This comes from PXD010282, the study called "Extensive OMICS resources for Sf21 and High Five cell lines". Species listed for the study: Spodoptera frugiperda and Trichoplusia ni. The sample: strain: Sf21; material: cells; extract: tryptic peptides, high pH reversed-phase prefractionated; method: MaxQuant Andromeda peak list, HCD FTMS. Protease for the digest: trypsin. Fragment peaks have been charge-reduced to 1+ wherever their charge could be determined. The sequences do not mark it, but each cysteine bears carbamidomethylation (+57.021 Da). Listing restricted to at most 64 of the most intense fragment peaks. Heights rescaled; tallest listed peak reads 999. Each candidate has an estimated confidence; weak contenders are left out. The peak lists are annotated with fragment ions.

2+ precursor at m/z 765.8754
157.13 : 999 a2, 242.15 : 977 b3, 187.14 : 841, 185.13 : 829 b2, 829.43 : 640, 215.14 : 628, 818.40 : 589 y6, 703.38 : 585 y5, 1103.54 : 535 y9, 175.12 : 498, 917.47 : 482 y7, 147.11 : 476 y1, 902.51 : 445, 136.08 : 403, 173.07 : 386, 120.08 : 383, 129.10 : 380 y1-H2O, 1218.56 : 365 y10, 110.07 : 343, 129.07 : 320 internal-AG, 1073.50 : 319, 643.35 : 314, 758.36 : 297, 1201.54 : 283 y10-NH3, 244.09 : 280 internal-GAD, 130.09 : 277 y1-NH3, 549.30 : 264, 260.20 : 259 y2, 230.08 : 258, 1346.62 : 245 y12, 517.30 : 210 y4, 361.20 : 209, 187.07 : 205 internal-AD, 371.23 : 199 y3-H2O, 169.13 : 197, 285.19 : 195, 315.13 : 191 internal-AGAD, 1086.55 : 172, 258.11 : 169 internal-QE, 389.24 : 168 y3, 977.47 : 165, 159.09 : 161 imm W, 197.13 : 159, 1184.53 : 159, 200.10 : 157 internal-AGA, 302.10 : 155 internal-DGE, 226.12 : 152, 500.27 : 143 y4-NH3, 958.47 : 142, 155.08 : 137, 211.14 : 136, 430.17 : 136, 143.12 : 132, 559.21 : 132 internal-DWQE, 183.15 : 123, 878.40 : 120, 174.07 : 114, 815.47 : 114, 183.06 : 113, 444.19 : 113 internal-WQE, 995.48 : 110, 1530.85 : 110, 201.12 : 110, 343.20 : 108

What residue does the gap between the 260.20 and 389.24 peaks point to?
The spacing comes out at 129.04. That corresponds to glutamate (E), residue mass 129.04.

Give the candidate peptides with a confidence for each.
LAGADGEVDWQELK (confidence 99%)

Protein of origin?
Calpain-A isoform X1 (LOC118276629, A0A9R0DYT5, Spodoptera frugiperda), residues 736 to 749; the same sequence is also encoded elsewhere (other genes: 1).